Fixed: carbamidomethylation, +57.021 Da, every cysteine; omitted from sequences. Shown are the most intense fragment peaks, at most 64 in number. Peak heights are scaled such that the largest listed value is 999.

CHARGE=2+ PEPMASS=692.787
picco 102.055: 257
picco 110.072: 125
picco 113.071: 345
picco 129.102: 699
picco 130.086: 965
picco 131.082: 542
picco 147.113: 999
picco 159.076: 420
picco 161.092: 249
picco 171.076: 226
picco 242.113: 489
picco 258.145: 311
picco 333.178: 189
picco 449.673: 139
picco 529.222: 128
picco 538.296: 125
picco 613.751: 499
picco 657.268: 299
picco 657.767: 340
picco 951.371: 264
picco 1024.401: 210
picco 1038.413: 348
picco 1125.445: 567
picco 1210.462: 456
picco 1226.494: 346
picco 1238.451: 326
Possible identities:
1. ASTSSCVYSSGEK with a sodium ion in place of a proton (+21.982 Da); the site is not settled (0.90)
From protein: Complement component 4 binding protein alpha (C4BPA, A0A3Q2HVB6)
Taxon: Equus caballus
Neutral mass: 1383.559 Da
Assignments:
147.113 y_1 +K
529.222 y_5
951.371 y_8 +CVY
1038.413 y_9 +S
1125.445 y_10 +S
1226.494 y_11 +T
613.751 y_11(2+)
657.268 y_12(2+) +S
159.076 b_2 +AS
1238.451 b_12
129.102 y_1-H2O
130.086 y_1-NH3
242.113 b_3-H2O
131.082 a_2
1210.462 a_12
657.767 y_12(2+) iso1

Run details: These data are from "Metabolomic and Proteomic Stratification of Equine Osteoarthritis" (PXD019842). Origin (species): Equus caballus. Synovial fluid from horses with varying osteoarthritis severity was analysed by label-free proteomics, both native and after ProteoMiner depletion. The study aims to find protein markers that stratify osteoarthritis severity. Recorded for this sample: material: synovial fluid; extract: ProteoMiner depleted. Proteins were proteolysed with trypsin. Instrument of acquisition: Q Exactive.